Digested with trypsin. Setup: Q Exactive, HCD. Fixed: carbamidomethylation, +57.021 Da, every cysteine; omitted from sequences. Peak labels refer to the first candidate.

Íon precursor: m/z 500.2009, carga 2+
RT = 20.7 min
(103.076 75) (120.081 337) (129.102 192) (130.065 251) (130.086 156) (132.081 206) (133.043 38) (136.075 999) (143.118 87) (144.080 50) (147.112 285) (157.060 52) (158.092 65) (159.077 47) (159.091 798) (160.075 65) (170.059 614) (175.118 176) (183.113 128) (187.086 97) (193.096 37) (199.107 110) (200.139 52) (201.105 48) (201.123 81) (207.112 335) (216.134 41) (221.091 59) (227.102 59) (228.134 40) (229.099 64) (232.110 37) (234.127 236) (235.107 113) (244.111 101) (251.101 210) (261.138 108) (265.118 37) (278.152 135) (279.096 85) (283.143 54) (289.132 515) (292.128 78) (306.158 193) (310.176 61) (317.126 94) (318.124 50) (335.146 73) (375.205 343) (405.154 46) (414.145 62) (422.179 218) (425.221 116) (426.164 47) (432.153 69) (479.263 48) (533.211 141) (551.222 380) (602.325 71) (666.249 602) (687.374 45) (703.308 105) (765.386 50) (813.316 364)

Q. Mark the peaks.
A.
mz,ion
175.118,y1 +R
335.146,y2 +C
422.179,y3 +S
551.222,y4 +E
666.249,y5 +D
813.316,y6 +F
158.092,y1-17
318.124,y2-17
405.154,y3-17
533.211,y4-18
306.158,a2
120.081,imm F
133.043,imm C(cam)
159.091,imm W

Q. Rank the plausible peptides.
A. WFDESCR (almost certain)

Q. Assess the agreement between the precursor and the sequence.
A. A theoretical m/z of 500.2031 puts the error at -4.4 ppm.

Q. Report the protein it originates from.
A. Tetranectin (TETN, B5XCV4), residues 180 to 186.

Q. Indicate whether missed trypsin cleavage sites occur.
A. It has none.